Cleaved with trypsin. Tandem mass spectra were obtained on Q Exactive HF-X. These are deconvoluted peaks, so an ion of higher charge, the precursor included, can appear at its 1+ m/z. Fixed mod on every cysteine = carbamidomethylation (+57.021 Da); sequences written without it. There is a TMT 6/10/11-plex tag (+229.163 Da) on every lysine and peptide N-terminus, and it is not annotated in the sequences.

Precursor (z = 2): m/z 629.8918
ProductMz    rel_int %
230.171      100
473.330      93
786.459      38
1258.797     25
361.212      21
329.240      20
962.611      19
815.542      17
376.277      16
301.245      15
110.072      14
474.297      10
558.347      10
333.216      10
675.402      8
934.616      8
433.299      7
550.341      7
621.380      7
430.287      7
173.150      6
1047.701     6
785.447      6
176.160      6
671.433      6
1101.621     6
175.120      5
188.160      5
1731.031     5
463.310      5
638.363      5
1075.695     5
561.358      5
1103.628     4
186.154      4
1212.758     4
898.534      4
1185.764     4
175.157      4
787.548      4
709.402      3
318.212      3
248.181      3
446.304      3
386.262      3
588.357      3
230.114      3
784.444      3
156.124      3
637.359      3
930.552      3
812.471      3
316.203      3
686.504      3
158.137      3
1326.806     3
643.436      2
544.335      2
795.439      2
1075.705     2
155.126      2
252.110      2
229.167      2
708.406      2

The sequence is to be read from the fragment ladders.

Since the precursor at m/z 629.8918 has charge 2+, its neutral mass is 1257.769 Da.

y series, C-terminal residue first, counted from water plus a proton (19.018):
y1 376.277: +357.259 = K(+229.16)
y2 473.330: +97.053 = P
y3 588.357: +115.027 = D
y 930.552: +342.195 = a gap consistent with R + W
MH+ exceeds the last y ion by 328.22, corresponding to V with the terminal +229.16

We read the b series from the N-terminus, starting from a proton (1.007):
b1 329.240: +328.233 = V with the terminal +229.16
b2 430.287: +101.047 = T
b3 558.347: +128.060 = Q
b4 671.433: +113.086 = L/I
b5 786.459: +115.026 = D
Difference between MH+ less water and the last b ion: 454.31 = a gap consistent with K(+229.16) + P

Answer: the peptide is VTQLDPK, with calculated mass 1257.770 Da. The steps do not tell L from I, so the letters chosen there are not shown by the ladders.

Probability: 0.99
Fragment matches: cleaved tag (230.171) | a1+ (301.245) | b1+ (329.240) | y1+ (376.277) | b2+ (430.287) | y2+ (473.330) | b3+ (558.347) | y3+ (588.357) | parent-NH3++ (621.380) | a4+ (643.436) | b4+ (671.433) | b5+ (786.459) | y5-NH3+ (812.471) | y6+ (930.552)